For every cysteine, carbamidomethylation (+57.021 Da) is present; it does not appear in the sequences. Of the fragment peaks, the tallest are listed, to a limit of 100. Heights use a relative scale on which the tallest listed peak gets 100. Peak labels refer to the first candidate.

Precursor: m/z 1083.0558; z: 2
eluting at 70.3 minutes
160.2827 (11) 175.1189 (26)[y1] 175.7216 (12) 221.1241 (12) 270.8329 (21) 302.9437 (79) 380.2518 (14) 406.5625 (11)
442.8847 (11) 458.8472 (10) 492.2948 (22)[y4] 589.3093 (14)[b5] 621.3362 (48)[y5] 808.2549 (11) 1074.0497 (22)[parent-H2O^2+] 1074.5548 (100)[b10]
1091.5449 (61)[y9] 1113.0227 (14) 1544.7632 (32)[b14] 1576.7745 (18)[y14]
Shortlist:
1. GRVFEVSLADLQNDEVAFR - very likely
Mods: none | Calculated mass: 2164.0913 Da | Mass error: +2.7 ppm | Backbone bonds with an ion: 5 of 18 | Protein: Small ribosomal subunit protein eS1 (RPS3A, P61247) | Neutral mass: 2164.097 Da | Order not fixed by the main ion series: G1-E5, V6-D10, L11-D14, V16-F18

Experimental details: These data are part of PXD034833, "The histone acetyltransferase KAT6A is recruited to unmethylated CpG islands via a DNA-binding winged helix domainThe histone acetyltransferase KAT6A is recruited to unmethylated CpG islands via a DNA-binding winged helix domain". The sample under study is from Homo sapiens. Affinity purification–mass spectrometry to identify interaction partners of the histone acetyltransferase KAT6A. FLAG-HA-tagged wild-type KAT6A, a winged helix WH1 KQ-AA DNA-binding mutant and a FLAG-HA-GFP control were stably expressed in HEK293 cells and immunoprecipitated, in biological triplicates. Sample conditions: strain: HEK293; material: cells; extract: FLAG immunoprecipitation. Enzyme used for proteolysis: trypsin. Run on Q Exactive HF, fragmented with HCD.